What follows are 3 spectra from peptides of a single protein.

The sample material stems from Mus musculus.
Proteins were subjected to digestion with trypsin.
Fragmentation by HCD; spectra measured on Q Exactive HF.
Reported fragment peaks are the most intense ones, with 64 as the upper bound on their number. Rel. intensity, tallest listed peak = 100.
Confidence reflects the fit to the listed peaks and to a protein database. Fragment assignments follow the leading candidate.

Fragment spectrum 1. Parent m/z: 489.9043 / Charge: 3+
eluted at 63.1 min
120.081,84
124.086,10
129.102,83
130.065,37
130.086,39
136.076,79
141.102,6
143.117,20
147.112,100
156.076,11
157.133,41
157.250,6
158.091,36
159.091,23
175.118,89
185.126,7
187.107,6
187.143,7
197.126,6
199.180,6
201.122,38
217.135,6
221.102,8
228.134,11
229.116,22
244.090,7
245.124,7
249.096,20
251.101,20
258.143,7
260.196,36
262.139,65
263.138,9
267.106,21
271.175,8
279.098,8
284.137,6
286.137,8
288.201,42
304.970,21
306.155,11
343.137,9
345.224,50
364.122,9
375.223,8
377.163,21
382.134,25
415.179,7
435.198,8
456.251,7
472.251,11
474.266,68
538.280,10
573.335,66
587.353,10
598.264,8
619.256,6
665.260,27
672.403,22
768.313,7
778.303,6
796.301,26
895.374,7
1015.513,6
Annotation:
mz,ion
175.118,y1 +R
288.201,y2 +I
345.224,y3 +G
474.266,y4 +E
573.335,y5 +V
672.403,y6 +V
382.134,b3 +EDH
665.260,b5 +PW
796.301,b6 +M
895.374,b7 +V
158.091,y1-NH3
271.175,y2-NH3
456.251,y4-H2O
364.122,b3-H2O
778.303,b6-H2O
768.313,a6
286.137,VEG internal
415.179,PWM internal
159.091,imm. W
Top candidate: EDHPWMVVEGIR - 0.95

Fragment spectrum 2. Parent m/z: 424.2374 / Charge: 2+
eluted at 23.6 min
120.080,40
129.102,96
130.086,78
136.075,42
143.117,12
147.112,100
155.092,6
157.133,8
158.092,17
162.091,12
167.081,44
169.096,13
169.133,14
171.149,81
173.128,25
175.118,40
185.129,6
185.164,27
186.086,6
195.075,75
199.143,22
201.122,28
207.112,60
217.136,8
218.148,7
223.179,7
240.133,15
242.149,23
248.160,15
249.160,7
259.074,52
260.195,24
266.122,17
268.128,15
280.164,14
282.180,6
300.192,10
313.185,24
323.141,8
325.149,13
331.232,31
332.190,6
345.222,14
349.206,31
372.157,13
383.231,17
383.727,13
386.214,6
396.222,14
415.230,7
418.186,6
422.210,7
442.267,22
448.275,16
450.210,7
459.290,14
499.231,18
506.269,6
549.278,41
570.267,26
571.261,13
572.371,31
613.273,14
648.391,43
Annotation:
mz,ion
147.112,y1 +K
260.195,y2 +L
331.232,y3 +A
459.290,y4 +Q
572.371,y5 +L
129.102,y1-H2O
130.086,y1-NH3
442.267,y4-NH3
259.074,b2-NH3
372.157,b3-NH3
499.231,b4-H2O
570.267,b5-H2O
415.230,prec-H2O²⁺
313.185,LQA internal
Top candidate: QM(ox)LQALK - 0.99
Apparently also in the isolation window: VVTVVTTK [z=2] - b2 199.143, y2 248.160, b3 300.192, y3 349.206, y4 448.275, y6 648.391

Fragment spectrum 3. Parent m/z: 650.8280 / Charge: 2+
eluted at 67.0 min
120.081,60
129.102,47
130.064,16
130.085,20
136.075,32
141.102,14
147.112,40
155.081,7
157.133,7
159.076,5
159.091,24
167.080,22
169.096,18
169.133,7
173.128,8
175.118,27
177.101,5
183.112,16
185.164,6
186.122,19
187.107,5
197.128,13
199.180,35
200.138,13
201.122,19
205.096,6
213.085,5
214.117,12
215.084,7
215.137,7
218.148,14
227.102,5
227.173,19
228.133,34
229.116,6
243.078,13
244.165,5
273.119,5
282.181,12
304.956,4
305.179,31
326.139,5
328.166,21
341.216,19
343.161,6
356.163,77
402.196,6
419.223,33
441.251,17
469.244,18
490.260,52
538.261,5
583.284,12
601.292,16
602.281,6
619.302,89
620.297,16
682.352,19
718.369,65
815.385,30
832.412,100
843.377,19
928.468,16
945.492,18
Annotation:
mz,ion
147.112,y1 +K
218.148,y2 +A
305.179,y3 +S
419.223,y4 +N
490.260,y5 +A
619.302,y6 +E
718.369,y7 +V
832.412,y8 +N
945.492,y9 +L
243.078,b2 +(pyro)-QM
356.163,b3 +L
469.244,b4 +L
583.284,b5 +N
682.352,b6 +V
129.102,y1-H2O
130.085,y1-NH3
200.138,y2-H2O
201.122,y2-NH3
402.196,y4-NH3
601.292,y6-H2O
602.281,y6-NH3
815.385,y8-NH3
928.468,y9-NH3
215.084,a2
328.166,a3
441.251,a4
159.076,SA internal
186.122,NV-CO internal
199.180,LL-CO internal
214.117,NV internal
227.173,LL internal
228.133,LN internal
229.116,VE internal
273.119,ANS internal
341.216,LLN internal
343.161,NVE internal
Top candidate: (pyro)-QMLLNVEANSAK - 0.99

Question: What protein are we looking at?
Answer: Fibronectin type III and SPRY domain-containing protein 1 (Fsd1, Q7TPM6).

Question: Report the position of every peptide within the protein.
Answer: QMLLNVEANSAK (31-42), QMLQALK (154-160), EDHPWMVVEGIR (215-226).

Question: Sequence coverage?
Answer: Covered residues: 31/496 (6%).